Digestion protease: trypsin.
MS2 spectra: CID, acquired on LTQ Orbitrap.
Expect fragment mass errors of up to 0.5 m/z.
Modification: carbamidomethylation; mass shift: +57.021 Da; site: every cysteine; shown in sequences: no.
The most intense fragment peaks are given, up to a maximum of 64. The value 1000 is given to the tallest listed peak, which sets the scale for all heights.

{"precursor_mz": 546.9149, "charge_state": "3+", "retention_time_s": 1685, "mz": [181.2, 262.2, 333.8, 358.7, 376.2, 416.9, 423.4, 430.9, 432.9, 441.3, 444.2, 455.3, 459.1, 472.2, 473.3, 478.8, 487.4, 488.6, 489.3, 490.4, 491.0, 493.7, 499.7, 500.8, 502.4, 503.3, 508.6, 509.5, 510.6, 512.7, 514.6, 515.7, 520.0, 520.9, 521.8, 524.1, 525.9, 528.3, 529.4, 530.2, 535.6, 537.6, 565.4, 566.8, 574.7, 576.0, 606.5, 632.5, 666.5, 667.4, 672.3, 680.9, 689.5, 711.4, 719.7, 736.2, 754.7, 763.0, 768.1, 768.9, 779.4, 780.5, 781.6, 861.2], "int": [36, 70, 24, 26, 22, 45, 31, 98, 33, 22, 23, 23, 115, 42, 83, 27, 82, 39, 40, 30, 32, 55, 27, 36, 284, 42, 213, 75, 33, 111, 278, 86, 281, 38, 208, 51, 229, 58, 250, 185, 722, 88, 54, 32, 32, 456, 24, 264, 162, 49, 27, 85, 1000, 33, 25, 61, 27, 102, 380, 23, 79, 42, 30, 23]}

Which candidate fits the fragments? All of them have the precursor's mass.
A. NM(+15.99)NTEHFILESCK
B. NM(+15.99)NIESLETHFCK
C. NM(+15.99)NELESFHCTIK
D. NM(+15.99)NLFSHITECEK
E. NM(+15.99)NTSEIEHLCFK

D, which is NM(+15.99)NLFSHITECEK. The counts of b and y ions that match are 8 for A, 8 for B, 7 for C, 16 for D and 7 for E.

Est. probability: 99%
Labelled peaks: y5 (666.5); y6 (779.4); y7++ (459.1); y8++ (502.4); y9++ (576.0); y10++ (632.5); y11++ (689.5); y12++ (763.0); b2 (262.2); b3 (376.2); b4 (489.3); b7++ (430.9); b8++ (487.4); b4-NH3 (472.2); y5 iso1 (667.4); y6 iso1 (780.5)